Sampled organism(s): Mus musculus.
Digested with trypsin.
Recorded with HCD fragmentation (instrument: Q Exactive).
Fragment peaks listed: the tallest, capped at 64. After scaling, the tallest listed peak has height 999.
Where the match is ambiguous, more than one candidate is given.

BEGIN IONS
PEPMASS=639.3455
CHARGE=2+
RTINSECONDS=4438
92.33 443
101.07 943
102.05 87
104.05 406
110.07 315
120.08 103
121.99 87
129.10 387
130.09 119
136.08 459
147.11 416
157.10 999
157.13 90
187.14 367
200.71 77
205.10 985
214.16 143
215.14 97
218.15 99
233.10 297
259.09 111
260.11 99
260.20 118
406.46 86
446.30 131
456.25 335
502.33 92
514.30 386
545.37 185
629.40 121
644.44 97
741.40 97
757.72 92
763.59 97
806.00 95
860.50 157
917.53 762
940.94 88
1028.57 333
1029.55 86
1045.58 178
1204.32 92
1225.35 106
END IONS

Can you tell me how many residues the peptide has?
Peptide length = 12 residues.

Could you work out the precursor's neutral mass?
1276.676 Da, the result of (m/z minus 1.00728) times 2.

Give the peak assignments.
147.11 y1 +K, 260.20 y2 +L, 446.30 y4 +SV, 545.37 y5 +V, 644.44 y6 +V, 860.50 y8 +SE, 917.53 y9 +G, 1045.58 y10 +Q, 233.10 b2 +TM, 129.10 y1-18, 130.09 y1-17, 1028.57 y10-17, 514.30 y10-18^2, 205.10 a2, 260.11 int MQ, 101.07 imm(Q), 102.05 imm(E), 104.05 imm(M)

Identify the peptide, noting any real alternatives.
#1 TMQGSEVVSVLK | 99%

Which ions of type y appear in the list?
y1, y2, y4, y5, y6, y8, y9 and y10.

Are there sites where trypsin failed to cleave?
None were missed.